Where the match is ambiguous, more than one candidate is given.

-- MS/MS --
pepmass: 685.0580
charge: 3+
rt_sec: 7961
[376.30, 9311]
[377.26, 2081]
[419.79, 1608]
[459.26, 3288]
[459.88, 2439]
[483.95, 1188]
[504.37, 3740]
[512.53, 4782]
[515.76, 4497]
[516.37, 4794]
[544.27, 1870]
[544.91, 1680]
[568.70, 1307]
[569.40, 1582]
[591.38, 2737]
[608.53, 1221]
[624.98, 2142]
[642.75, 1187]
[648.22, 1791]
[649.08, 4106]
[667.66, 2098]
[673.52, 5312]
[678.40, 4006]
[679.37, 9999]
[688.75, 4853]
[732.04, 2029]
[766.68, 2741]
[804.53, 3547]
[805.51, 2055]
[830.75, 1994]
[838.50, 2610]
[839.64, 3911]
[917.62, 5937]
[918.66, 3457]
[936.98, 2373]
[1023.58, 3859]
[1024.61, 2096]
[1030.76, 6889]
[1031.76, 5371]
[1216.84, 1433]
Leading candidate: (+229.16)-AFVSGLLIGQC(+57.02)SSQK(+229.16)
ID confidence: almost certain, 99%
Also possible: none
Molecular formula: C85[13C]8H155N21[15N]2O26S; Theoretical neutral mass: 2052.1443 Da; Precursor mass error: +3.8 ppm; Organism: Homo sapiens; Order not fixed by the main ion series: A1-L6
Assignments:
y1	376.30
y1 isotope	377.26
y5^2	419.79
b7^2	459.26
y6^2	483.95
y2	504.37
y7^2	512.53
b8^2	515.76
b9^2	544.27
y8^2	568.70
y3	591.38
b10^2	608.53
y4	678.40
p-H2O^3	679.37
b11^2	688.75
b12^2	732.04
b13-H2O^2	766.68
b6	804.53
b6 isotope	805.51
b14-H2O^2	830.75
y5	838.50
b14^2	839.64
b7	917.62
b7 isotope	918.66
y7	1023.58
y7 isotope	1024.61
b8	1030.76
b8 isotope	1031.76

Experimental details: Taxon: Homo sapiens. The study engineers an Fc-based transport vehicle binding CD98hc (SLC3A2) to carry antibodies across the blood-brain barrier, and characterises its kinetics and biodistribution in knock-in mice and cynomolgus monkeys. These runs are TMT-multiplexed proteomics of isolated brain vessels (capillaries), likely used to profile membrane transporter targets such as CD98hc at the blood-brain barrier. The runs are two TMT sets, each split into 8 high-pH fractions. The sample was digested using trypsin. Instrument: Orbitrap Fusion (fragmentation by CID). MS2 resolution: low (0.5 m/z tolerance).